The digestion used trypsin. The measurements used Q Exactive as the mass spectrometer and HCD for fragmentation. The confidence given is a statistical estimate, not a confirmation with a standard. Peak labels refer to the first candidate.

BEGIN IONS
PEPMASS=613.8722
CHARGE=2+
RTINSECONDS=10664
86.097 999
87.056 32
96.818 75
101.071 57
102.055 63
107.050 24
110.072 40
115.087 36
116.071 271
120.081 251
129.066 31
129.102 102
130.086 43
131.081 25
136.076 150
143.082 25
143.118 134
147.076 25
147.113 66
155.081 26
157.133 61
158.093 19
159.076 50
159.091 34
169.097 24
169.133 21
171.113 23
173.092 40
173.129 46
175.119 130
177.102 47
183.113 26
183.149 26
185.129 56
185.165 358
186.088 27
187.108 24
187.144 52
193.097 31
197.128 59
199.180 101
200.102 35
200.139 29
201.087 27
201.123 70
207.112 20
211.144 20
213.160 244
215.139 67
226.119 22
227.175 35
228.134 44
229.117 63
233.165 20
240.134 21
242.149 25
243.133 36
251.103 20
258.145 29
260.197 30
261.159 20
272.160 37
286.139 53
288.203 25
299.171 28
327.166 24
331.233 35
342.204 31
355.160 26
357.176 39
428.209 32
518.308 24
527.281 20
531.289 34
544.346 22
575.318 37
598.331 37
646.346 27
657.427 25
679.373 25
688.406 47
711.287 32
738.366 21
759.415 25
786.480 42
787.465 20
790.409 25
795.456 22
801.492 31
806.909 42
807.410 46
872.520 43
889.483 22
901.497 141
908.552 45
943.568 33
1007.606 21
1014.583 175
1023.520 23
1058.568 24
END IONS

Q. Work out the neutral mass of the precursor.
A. A neutral mass of 1225.730 Da follows from (m/z − 1.00728) × 2.

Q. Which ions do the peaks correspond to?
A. immonium L/I at 86.097, a2 at 185.165, b2 at 213.160, y9 at 1014.583, y8 at 901.497, y1-H2O at 129.102, y1 at 147.113, immonium E at 102.055, y1-NH3 at 130.086, internal ELN at 357.176, y3 at 331.233, immonium N at 87.056, internal LLD at 342.204, y2 at 260.197, y6 at 657.427, y5 at 544.346

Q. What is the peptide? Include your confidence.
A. VLLDELNVALK
Estimated confidence: confident

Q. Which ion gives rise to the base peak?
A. m/z 86.097: immonium L/I, the immonium ion of leucine or isoleucine.

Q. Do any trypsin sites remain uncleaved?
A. Count: 0.

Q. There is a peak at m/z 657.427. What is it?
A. The m/z 657.427 peak is y6, meaning the last 6 residues (LNVALK), charge 1+.